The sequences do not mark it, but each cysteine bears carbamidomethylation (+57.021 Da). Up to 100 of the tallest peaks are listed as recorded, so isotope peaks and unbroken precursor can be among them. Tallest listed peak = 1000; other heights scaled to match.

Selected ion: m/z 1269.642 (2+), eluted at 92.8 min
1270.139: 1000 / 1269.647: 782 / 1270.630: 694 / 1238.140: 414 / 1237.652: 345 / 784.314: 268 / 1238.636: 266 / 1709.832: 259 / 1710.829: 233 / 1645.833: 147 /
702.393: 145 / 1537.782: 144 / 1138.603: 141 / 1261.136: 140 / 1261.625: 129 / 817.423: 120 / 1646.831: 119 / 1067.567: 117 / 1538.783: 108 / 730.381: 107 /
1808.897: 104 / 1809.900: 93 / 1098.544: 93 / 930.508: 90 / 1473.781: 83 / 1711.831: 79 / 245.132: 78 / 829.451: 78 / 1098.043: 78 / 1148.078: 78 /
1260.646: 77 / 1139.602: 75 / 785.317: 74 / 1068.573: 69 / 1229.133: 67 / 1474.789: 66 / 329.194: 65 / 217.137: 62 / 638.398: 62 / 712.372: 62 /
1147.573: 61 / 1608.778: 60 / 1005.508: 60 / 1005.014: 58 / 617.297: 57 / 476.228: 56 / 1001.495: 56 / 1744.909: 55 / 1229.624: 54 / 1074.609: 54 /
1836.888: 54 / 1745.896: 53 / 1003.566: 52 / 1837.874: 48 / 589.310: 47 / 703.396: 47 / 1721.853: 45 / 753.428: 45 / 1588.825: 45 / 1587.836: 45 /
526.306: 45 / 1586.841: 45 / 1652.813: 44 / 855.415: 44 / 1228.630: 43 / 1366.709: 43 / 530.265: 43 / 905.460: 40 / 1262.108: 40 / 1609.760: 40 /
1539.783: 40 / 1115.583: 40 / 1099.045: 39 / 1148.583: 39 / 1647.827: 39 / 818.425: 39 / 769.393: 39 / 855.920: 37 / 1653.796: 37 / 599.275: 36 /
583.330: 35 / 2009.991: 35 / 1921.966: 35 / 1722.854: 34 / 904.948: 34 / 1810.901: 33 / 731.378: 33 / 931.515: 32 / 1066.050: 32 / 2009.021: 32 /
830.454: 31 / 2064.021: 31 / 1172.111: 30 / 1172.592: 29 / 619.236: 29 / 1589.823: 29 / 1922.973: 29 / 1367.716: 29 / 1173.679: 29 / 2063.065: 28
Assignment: MLVGESLVGDGNEVAHIDLIM[+15.9949]GPR
Reliability: 99%
PTMs: oxidation on M21; Formula: C108H180N30O36S2; Calculated monoisotopic mass: 2537.2618 Da; Matched intensity: 79%; Backbone bonds with an ion: 18 of 23; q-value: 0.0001; From protein: 5,6,7,8-tetrahydromethanopterin hydro-lyase (fae, A0A3G8M6D2); Stretches of unproven order: M1-L2, G4-E5, G11-N12, G22-R24
Identified fragments: 329.19 is y3, 476.23 is y4, 589.31 is y5, 702.39 is y6, 817.42 is y7, 930.51 is y8, 1067.57 is y9, 1138.60 is y10, 1237.65 is y11, 1366.71 is y12, 1537.78 is y14, 769.39 is y14++, 1652.81 is y15, 1709.83 is y16, 855.42 is y16++, 1808.90 is y17, 904.95 is y17++, 1921.97 is y18, 2009.02 is y19, 1005.01 is y19++, 1098.04 is y21++, 1147.57 is y22++, 245.13 is b2, 530.27 is b5, 617.30 is b6, 730.38 is b7, 829.45 is b8, 1001.50 is b10, 1608.78 is b16, 1721.85 is b17, 1836.89 is b18, 2063.07 is b20, 638.40 is y6-CH4SO, 753.43 is y7-CH4SO, 1003.57 is y9-CH4SO, 1074.61 is y10-CH4SO, 1173.68 is y11-CH4SO, 1473.78 is y14-CH4SO, 1645.83 is y16-CH4SO, 1744.91 is y17-CH4SO, 1066.05 is y21-CH4SO++, 1115.58 is y22-CH4SO++, 712.37 is b7-H2O, 217.14 is a2, 1260.65 is prec-H2O++, 1261.14 is prec-NH3++, 1269.65 is prec++, 703.40 is y6 13C, 731.38 is b7 13C, 818.43 is y7 13C, 830.45 is b8 13C, 855.92 is y16++ 13C, 931.52 is y8 13C, 1005.51 is y19++ 13C, 1068.57 is y9 13C, 1098.54 is y21++ 13C, 1099.05 is y21++ 13C2, 1139.60 is y10 13C, 1148.08 is y22++ 13C, 1148.58 is y22++ 13C2, 1270.14 is prec++ 13C, 1270.63 is prec++ 13C2, 1367.72 is y12 13C, 1474.79 is y14-CH4SO 13C, 1538.78 is y14 13C, 1539.78 is y14 13C2, 1646.83 is y16-CH4SO 13C, 1647.83 is y16-CH4SO 13C2, 1710.83 is y16 13C, 1711.83 is y16 13C2, 1722.85 is b17 13C, 1809.90 is y17 13C, 1810.90 is y17 13C2, 1922.97 is y18 13C

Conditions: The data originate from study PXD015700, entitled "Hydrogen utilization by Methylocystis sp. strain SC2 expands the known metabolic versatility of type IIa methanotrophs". The biological material was derived from Methylocystis hydrogenophila. Sample details: strain: SC2; material: cells. Proteins were digested with trypsin. The instrument in this experiment was Q Exactive.